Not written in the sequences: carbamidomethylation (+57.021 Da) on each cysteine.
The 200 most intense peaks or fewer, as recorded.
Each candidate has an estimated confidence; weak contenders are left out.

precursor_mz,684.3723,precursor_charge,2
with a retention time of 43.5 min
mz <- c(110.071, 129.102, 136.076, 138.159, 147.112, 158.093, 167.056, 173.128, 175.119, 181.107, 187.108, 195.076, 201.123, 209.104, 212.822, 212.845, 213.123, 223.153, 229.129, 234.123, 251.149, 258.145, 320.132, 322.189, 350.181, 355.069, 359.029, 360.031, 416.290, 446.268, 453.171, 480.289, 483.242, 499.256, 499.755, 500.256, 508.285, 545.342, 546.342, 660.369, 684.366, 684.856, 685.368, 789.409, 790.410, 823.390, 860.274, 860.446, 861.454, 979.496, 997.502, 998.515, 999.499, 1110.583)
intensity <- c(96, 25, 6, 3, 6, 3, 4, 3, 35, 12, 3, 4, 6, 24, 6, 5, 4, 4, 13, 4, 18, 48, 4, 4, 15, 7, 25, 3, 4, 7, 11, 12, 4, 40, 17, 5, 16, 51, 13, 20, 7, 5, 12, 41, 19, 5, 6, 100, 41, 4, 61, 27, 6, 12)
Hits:
#1 SGILHAEDVSLAR [0.90]
PTMs: none | Monoisotopic mass: 1366.7205 Da | Precursor mass error: +7.0 ppm | Matched intensity: 80% | Bond coverage: 8 of 12 | From protein: Diaminopimelate decarboxylase (lysA, A0A1I7MTI9) | Neutral mass: 1366.730 Da | Stretches of unproven order: S1-I3, S10-A12
Peak assignments:
* 175.119 = y(1)
* 446.268 = y(4)
* 545.342 = y(5)
* 660.369 = y(6)
* 789.409 = y(7)
* 860.446 = y(8)
* 997.502 = y(9)
* 499.256 = y(9)²⁺
* 1110.583 = y(10)
* 258.145 = b(3)
* 508.285 = b(5)
* 823.390 = b(8)
* 158.093 = y(1)-NH3
* 229.129 = y(2)-NH3
* 979.496 = y(9)-H2O
* 480.289 = a(5)
* 684.366 = precursor²⁺
* 173.128 = int SL-CO
* 181.107 = int HA-CO
* 187.108 = int VS
* 201.123 = int SL
* 209.104 = int HA
* 223.153 = int LH-CO
* 251.149 = int LH
* 322.189 = int LHA
* 453.171 = int HAED
* 110.071 = immonium H
* 499.755 = y(9)²⁺+i
* 500.256 = y(9)²⁺+2i
* 546.342 = y(5)+i
* 790.410 = y(7)+i
* 861.454 = y(8)+i

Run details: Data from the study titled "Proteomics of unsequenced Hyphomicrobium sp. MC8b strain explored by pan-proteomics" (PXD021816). The sample analysed here came from Hyphomicrobium sp. MC8b. Experimental condition: strain: MC8b; material: cells; medium: mineral minimal medium; time: exponential phase; genome: PRJEB40967. Cleavage enzyme: trypsin. Instrument: Q Exactive HF.